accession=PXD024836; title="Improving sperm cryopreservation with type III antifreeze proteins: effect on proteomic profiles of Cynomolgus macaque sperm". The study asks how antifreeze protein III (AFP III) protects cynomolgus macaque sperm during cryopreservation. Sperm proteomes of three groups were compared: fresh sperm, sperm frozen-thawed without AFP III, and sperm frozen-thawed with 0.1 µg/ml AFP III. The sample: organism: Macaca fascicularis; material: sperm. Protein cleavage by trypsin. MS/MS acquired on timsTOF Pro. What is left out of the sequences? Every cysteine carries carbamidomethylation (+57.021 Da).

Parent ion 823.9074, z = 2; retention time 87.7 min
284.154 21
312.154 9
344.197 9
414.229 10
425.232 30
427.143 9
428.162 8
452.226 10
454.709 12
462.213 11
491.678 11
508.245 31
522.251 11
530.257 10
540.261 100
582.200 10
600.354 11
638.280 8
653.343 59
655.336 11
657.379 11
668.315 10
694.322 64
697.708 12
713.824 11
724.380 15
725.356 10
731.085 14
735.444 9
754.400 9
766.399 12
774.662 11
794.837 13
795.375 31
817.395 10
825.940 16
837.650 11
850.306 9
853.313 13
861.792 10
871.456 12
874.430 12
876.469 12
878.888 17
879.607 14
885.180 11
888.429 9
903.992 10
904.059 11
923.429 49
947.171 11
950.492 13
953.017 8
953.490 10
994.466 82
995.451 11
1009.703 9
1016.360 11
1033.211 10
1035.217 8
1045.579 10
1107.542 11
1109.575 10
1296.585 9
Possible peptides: {"(-17.03)-QSLLDLAQTWGEFR": "confident, 99%"}
Monoisotopic mass: 1645.8100 Da | Bonds covered: 8 of 13 | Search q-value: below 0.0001 | Measured neutral mass: 1645.800 Da
Fragment annotation: 284.15 (a3), 312.15 (b3), 414.23 (internal LAQT), 425.23 (b4), 462.21 (y7(2+)), 508.25 (y4), 522.25 (b5-18), 540.26 (b5), 653.34 (b6), 694.32 (y5), 724.38 (b7), 795.38 (y6), 923.43 (y7), 953.49 (b9), 994.47 (y8), 1107.54 (y9)